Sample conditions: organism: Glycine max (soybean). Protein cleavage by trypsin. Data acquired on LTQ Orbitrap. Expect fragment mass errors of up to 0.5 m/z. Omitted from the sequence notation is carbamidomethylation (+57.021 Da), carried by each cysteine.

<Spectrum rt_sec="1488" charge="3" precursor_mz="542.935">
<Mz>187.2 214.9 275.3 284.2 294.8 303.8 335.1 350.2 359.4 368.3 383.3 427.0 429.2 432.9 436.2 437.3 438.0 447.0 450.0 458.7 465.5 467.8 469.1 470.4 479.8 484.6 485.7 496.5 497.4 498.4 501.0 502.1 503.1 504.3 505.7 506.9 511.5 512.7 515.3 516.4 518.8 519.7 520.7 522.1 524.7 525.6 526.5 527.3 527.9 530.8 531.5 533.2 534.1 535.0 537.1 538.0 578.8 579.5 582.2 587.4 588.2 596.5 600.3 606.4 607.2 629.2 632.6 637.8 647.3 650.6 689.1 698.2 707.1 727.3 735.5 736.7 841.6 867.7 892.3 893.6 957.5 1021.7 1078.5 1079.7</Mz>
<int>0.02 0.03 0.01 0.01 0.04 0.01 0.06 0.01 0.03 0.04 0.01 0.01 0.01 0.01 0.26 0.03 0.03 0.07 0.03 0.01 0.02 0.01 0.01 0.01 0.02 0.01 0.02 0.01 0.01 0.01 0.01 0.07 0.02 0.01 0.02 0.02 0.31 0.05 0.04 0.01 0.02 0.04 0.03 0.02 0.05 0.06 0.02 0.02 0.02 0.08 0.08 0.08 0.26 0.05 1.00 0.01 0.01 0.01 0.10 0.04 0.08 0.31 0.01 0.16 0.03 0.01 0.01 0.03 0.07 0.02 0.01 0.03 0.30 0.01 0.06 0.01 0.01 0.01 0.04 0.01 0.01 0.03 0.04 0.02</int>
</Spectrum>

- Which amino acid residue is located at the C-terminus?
  R = arginine.

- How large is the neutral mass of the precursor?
  With 1.00728 as the proton mass, (m/z − 1.00728) × 3 = 1625.783 Da.

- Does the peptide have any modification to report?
  No, nothing to report.

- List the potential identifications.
  TLLHPNSEEGLTCR 0.99

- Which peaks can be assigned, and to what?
  187.2: a2
335.1: y2
368.3: y6++
436.2: y3
437.3: y3 M+1
447.0: b8++
511.5: b9++
533.2: y9++
537.1: parent-H2O+++
582.2: y10++
596.5: b11++
606.4: y5
607.2: y5 M+1
707.1: y12++
735.5: y6
736.7: y6 M+1
892.3: b8
1021.7: b9
1078.5: b10
1079.7: b10 M+1

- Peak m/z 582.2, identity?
  The ion observed at m/z 582.2 is y10++. It represents the last 10 residues (PNSEEGLTCR), charge 2+.

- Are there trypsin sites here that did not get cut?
  No site was missed.